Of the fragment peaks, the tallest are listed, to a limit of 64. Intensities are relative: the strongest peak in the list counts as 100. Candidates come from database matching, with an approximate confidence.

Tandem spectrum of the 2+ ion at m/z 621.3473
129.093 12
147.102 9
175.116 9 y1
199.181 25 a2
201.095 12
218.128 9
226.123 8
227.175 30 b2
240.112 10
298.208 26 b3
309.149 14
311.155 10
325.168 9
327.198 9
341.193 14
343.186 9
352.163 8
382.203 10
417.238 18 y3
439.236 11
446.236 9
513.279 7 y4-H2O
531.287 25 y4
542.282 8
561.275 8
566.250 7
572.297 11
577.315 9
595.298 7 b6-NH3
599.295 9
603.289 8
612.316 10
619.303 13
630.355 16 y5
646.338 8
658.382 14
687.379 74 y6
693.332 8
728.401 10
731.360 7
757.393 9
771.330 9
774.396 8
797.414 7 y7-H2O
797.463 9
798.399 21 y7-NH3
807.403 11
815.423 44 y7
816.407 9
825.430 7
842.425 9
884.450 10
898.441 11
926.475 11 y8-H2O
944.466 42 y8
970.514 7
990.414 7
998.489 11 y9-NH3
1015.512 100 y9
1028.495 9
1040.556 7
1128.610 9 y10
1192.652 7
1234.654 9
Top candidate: LLAEQGVNLER 0.99
Modified residues: none; Error: +2.0 ppm; Cleavages seen: 9 of 10; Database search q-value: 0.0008; Precursor neutral mass: 1240.680 Da; Order taken from the database: L9-E10

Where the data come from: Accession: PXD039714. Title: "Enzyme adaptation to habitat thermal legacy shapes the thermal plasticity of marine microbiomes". Recorded for this sample: organism: marine sediment microbial community; material: marine sediment proteome. Cleaved with trypsin. The instrument was TripleTOF 5600.